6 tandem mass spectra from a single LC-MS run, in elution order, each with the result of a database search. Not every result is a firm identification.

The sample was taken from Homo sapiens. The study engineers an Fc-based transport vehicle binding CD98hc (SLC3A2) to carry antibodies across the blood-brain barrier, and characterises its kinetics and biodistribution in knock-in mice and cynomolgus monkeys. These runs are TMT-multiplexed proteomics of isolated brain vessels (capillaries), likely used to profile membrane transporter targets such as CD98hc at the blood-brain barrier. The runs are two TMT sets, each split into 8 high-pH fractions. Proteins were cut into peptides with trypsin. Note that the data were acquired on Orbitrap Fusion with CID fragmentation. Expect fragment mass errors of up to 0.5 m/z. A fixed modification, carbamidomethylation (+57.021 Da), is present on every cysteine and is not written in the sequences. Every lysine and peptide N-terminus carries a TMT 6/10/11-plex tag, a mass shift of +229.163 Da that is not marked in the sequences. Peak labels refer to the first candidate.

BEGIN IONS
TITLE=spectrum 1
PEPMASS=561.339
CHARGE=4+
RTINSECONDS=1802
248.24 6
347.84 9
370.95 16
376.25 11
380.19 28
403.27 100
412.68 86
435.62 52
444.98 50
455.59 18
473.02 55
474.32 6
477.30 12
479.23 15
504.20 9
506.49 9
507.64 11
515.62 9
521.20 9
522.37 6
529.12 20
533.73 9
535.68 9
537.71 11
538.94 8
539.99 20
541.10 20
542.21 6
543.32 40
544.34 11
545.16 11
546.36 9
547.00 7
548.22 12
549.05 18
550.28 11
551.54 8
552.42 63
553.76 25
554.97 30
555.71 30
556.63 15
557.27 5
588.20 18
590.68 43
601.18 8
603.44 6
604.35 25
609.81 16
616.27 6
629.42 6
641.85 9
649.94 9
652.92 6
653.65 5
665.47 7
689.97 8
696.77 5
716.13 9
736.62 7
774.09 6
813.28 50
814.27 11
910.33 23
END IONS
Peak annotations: {"473.02": "y5+", "588.20": "y6+", "716.13": "y7+", "813.28": "y8+", "910.33": "y9+", "455.59": "y9++", "504.20": "y10++", "601.18": "y12++", "649.94": "y13++", "590.68": "b10+++", "552.42": "b9+++ or y11++", "814.27": "y8+ 13C"}
Plausible peptides:
- KKPPPPPPQDGPGSR, firm, 99%
Protein's organism: Homo sapiens | Order not shown by the fragments: K1-K2, G11-R15

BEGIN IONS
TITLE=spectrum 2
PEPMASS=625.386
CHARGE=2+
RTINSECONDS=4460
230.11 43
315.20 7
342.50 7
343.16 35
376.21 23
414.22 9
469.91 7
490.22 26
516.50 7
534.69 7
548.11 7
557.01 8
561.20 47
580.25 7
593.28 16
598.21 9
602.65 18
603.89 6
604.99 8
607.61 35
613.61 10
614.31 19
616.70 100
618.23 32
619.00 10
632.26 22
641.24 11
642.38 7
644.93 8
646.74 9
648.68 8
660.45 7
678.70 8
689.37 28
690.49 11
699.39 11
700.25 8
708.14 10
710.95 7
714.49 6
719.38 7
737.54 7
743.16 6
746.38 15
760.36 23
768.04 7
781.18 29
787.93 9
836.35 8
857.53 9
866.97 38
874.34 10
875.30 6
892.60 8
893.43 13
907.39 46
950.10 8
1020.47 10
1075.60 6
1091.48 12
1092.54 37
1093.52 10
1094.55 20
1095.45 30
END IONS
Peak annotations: {"376.21": "y1+", "689.37": "y4+", "836.35": "y5+", "907.39": "y6+", "343.16": "b1+", "414.22": "b2+", "561.20": "b3+", "874.34": "b6+", "315.20": "a1+", "616.70": "parent-H2O++", "690.49": "y4+ 13C", "875.30": "b6+ 13C"}
Plausible peptides:
- LAM[Oxidation]ELAK, fair, 70%
- LASIEMK, speculative, 25%
The evidence is split between these peptides.

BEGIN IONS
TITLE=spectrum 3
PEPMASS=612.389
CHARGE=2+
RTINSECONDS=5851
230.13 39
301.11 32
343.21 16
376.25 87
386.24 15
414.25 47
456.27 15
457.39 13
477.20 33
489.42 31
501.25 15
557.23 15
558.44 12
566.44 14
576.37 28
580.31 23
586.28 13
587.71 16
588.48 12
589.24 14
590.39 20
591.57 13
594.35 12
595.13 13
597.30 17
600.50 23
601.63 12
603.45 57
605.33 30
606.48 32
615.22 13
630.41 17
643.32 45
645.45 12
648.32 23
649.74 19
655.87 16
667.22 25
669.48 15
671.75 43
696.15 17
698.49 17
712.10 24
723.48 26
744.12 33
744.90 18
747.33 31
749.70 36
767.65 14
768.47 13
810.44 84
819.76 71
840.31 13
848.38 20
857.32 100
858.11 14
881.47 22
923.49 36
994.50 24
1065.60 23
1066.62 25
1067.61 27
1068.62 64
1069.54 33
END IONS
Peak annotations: {"376.25": "y1+", "477.20": "y2+", "576.37": "y3+", "723.48": "y4+", "810.44": "y5+", "923.49": "y6+", "301.11": "b1+", "414.25": "b2+", "501.25": "b3+", "648.32": "b4+", "747.33": "b5+", "848.38": "b6+", "630.41": "b4-H2O+", "386.24": "a2+", "603.45": "parent-H2O++"}
Plausible peptides:
- AISFVTK, firm, 99%
Protein's organism: Homo sapiens | Order not shown by the fragments: none

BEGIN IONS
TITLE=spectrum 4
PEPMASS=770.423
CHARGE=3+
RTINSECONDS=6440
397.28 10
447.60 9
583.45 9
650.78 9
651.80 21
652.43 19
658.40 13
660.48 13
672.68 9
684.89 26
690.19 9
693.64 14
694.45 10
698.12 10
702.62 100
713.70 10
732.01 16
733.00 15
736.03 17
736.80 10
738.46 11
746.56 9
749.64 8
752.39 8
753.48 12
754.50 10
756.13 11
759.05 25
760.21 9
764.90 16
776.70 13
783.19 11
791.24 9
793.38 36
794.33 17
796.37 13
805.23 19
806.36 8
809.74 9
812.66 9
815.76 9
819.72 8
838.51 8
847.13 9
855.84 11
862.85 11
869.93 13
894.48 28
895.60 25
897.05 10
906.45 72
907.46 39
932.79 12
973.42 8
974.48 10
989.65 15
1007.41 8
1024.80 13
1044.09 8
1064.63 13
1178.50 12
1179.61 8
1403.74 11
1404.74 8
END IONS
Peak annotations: {"793.38": "y7+", "397.28": "y7++", "894.48": "y8+", "1064.63": "y10+", "1403.74": "y13+", "702.62": "y13++", "658.40": "b5+", "906.45": "b7+", "651.80": "b11++", "759.05": "b13++", "1024.80": "b18++", "932.79": "b16++ or y17++", "794.33": "y7+ 13C", "907.46": "b7+ 13C", "1404.74": "y13+ 13C"}
Plausible peptides:
- GASVNFTPQNGITPLHIASR, firm, 99%
Protein's organism: Homo sapiens | Order not shown by the fragments: G1-N5, F6-T7, P8-N10, P14-A18, S19-R20

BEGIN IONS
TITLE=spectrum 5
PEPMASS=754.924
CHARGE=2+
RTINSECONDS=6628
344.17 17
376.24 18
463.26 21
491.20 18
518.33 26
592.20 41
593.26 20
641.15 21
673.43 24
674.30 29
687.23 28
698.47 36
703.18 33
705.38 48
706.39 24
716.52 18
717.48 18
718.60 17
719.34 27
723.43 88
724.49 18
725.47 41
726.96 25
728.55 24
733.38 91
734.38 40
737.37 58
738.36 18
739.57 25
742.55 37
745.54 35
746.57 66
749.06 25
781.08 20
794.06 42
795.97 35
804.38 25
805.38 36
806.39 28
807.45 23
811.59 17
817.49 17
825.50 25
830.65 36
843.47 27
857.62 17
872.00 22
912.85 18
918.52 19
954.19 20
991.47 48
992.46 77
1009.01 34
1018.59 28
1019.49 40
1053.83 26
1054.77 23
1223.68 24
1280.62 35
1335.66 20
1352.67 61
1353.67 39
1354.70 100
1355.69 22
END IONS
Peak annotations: {"518.33": "y4+", "703.18": "y6+", "804.38": "y7+", "1018.59": "y9+", "344.17": "b2+", "491.20": "b3+", "592.20": "b4+", "705.38": "b5+", "991.47": "b8+", "687.23": "b5-H2O+", "463.26": "a3+", "745.54": "parent-H2O++", "593.26": "b4+ 13C", "706.39": "b5+ 13C"}
Plausible peptides:
- GGFTITGQPVFR, firm, 99%
Order not shown by the fragments: G1-G2, G7-Q8, P9-R12

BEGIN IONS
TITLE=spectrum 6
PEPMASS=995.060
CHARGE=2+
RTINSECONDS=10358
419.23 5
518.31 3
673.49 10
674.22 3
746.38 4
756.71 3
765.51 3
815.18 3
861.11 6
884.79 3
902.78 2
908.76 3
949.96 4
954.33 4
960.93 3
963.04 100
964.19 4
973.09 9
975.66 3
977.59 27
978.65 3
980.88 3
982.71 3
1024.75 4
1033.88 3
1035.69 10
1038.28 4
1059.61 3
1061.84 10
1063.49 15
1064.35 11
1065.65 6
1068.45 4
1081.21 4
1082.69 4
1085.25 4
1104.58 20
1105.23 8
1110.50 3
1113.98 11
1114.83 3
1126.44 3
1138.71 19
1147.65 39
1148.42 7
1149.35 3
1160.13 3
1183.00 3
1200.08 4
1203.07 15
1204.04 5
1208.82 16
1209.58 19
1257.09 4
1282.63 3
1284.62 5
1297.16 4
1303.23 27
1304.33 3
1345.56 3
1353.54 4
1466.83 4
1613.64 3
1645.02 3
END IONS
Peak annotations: {"1284.62": "y9+", "1282.63": "b9+", "1353.54": "b10+"}
Plausible peptides:
- FQSISTEFLALM[Oxidation]K, fair, 65%